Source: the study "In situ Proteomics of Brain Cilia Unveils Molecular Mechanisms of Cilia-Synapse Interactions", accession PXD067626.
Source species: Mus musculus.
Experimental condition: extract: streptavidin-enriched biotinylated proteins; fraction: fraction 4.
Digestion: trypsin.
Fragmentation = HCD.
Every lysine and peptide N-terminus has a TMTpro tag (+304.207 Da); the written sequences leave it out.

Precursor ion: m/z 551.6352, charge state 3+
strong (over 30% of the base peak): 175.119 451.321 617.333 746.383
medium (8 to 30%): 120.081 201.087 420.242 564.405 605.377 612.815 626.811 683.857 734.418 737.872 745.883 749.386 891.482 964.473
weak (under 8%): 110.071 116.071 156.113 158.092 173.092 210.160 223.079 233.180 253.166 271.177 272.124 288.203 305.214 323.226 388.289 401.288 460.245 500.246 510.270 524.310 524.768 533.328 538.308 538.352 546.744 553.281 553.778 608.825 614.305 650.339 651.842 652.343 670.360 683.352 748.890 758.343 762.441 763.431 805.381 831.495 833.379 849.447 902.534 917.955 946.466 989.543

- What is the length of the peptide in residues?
  Its length is 11 residues.

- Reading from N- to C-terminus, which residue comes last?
  Arginine, symbol R.

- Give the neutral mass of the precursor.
  Neutral mass = 3 × (m/z − 1.00728) = 1651.884 Da.

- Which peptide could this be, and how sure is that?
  {"N(deam)LRDDEGFIIR": 0.99}

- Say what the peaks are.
  120.081 F immonium | 158.092 y_1-NH3+ | 175.119 y_1+ | 271.177 y_2-NH3+ | 288.203 y_2+ | 305.214 cleaved tag | 401.288 y_3+ | 420.242 b_1+ | 460.245 b_5++ | 500.246 int LRDD | 524.768 b_6++ | 533.328 b_2+ | 553.281 b_7++ | 553.778 b_7++ isotope | 605.377 y_5+ | 608.825 y_10-NH3++ | 617.333 y_10++ | 626.811 b_8++ | 683.352 b_9++ | 683.857 b_9++ isotope | 734.418 y_6+ | 849.447 y_7+ | 946.466 y_8-H2O+ | 964.473 y_8+

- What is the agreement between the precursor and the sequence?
  The error is -1.0 ppm, given a calculated m/z of 551.6358.

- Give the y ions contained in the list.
  y1, y2, y3, y5, y6, y7, y8 and y10.